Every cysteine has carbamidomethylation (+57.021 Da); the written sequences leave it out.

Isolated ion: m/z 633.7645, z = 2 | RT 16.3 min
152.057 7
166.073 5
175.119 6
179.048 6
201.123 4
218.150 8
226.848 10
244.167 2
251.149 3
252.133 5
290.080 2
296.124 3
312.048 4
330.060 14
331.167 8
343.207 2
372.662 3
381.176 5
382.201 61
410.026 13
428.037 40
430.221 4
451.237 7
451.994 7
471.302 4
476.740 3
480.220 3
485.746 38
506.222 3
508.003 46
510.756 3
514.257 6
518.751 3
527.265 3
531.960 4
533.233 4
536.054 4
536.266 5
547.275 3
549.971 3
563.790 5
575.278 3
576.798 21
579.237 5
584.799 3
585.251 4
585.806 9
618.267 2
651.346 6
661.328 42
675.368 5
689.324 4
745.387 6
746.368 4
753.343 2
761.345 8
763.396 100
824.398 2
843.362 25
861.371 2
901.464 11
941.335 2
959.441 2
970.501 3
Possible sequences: not identified

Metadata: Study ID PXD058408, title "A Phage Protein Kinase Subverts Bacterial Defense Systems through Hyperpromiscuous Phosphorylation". Biological source: Escherichia coli. The digestion used trypsin. Fragment ions were generated by HCD.